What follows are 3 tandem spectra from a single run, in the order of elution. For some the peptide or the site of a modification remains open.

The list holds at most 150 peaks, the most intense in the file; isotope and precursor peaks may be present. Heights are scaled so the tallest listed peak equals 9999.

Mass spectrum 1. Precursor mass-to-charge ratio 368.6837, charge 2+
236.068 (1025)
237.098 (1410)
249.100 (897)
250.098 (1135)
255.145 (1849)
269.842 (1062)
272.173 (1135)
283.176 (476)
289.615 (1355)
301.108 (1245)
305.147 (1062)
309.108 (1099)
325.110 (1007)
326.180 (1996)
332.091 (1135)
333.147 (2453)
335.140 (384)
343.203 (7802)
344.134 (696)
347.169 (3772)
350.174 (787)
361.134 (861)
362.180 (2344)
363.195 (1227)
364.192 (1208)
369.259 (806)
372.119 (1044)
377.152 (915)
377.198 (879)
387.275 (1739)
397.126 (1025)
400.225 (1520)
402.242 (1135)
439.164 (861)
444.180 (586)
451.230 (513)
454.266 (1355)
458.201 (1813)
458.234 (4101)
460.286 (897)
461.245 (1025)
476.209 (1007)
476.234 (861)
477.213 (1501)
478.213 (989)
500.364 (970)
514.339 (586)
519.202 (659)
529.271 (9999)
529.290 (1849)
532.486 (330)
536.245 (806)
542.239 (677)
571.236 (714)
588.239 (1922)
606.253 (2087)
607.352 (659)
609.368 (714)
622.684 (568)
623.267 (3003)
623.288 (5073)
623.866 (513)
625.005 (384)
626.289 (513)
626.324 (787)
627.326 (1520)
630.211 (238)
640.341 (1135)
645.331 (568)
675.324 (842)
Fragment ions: none
Proposed peptide: not identified

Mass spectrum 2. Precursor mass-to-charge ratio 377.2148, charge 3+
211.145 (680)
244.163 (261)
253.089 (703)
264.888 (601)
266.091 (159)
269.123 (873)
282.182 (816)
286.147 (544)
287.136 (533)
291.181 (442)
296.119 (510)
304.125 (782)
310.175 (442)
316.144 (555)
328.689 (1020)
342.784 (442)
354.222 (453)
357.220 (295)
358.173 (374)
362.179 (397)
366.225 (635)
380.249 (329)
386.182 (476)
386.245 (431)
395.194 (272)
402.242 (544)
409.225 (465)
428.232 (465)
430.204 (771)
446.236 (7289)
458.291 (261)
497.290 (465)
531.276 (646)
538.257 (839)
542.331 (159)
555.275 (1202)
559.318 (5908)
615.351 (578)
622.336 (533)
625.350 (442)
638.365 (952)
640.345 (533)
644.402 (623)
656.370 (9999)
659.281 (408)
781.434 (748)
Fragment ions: none
Proposed peptide: unidentified

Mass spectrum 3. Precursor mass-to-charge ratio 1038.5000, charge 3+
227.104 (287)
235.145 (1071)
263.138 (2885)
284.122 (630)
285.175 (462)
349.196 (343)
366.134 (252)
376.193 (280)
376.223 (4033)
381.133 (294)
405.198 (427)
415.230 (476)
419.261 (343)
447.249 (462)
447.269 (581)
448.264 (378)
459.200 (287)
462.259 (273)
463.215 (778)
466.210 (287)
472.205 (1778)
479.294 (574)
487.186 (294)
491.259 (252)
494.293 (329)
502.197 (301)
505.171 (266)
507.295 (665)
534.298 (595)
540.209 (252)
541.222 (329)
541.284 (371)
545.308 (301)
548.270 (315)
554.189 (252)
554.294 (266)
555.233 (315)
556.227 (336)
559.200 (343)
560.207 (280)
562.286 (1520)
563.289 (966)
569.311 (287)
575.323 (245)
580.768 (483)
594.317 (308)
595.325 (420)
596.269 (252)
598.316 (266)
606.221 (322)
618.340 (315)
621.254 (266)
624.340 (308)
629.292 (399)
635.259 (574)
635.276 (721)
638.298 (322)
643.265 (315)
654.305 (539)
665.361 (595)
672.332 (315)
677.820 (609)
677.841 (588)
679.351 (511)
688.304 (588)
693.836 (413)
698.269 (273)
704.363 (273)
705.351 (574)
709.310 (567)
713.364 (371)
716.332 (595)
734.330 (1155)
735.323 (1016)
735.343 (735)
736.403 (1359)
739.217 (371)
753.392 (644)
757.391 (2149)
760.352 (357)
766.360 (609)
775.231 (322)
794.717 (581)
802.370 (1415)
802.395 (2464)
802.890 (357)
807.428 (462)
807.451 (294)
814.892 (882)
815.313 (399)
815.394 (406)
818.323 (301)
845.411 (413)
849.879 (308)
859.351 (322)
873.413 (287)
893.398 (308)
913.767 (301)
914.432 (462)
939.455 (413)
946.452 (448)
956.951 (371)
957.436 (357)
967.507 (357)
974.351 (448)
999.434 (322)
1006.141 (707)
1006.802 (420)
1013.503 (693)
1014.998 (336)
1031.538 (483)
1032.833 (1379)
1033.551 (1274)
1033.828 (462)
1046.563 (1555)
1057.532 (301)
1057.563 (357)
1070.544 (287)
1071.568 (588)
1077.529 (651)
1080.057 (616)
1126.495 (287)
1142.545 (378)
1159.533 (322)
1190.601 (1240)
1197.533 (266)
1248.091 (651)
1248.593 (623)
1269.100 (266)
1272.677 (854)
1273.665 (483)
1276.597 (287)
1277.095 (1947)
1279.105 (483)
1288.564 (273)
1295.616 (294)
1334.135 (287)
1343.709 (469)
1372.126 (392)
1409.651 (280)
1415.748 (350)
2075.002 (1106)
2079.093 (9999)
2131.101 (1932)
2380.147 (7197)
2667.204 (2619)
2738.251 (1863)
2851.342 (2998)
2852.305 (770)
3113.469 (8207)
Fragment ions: none
Proposed peptide: no reliable match

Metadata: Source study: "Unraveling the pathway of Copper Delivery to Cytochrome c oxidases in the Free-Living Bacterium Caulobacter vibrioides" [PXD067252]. The sample derives from Caulobacter vibrioides NA1000. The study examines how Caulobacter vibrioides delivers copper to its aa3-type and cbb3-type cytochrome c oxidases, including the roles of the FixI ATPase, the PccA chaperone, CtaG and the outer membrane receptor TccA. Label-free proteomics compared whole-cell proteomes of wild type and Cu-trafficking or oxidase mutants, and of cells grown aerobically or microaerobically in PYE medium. Conditions of this sample: strain: NA1000; material: whole cells. Protease: trypsin. Source instrument: timsTOF Pro.